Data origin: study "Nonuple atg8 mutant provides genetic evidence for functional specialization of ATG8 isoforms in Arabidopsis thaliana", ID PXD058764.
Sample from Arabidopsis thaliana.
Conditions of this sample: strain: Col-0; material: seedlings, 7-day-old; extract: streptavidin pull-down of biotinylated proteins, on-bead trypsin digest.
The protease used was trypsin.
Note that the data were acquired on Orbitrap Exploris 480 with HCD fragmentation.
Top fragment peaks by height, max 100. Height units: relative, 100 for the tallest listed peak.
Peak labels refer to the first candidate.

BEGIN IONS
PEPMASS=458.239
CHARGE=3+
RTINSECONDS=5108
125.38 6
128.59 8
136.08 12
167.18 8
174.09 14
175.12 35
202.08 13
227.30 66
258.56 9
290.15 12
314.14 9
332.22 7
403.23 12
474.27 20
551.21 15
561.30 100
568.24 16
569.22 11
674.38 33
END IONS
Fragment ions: 175.12 y1 +R, 290.15 y2 +D, 403.23 y3 +I, 474.27 y4 +A, 561.30 y5 +S, 674.38 y6 +I, 202.08 b2 +NS, 568.24 b6-18, 569.22 b6-17, 174.09 a2, 314.14 SPE internal
Candidates:
- NSPESAIISAIDR (confidence 0.99)
PTMs: none; Chemical formula: C57H97N17O22; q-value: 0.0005; Residues whose order the peaks leave open: N1-S2, P3-I7